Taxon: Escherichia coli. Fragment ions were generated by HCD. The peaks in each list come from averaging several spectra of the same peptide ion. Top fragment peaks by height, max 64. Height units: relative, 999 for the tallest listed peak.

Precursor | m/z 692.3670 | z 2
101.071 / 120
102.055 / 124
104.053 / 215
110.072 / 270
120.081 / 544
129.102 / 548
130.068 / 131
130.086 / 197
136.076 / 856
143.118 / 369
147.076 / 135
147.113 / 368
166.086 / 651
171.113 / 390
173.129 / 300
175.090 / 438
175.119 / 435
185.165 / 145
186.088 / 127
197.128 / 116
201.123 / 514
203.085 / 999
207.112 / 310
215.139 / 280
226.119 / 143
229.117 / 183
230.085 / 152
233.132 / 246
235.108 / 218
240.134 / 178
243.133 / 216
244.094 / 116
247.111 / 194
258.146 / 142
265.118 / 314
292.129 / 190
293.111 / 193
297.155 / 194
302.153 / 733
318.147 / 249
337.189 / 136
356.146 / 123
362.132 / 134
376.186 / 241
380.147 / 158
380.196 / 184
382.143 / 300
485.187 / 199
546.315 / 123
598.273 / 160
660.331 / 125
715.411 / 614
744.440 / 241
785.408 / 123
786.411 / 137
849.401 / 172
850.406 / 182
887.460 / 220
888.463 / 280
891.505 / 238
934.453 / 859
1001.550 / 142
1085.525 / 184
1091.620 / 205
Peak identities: 175.12 y1 +R, 744.44 y6, 891.51 y7 +F, 1091.62 y9 +SL, 546.32 y9^2, 293.11 b2 +YE, 380.15 b3 +S, 362.13 b3-H2O, 934.45 b8-H2O, 265.12 a2, 101.07 imm. Q, 102.06 imm. E, 120.08 imm. F, 136.08 imm. Y
Proposed peptide: YESLFAQLKER (prob. 0.99)
Mods: none | Chemical formula: C63H98N16O19 | Monoisotopic mass: 1382.7194 Da | Share of listed intensity explained: 26% | Protein: Tryptophan synthase alpha chain (trpA, P0A877) | Species: Escherichia coli | Residues whose order the peaks leave open: Y1-E2, A6-E10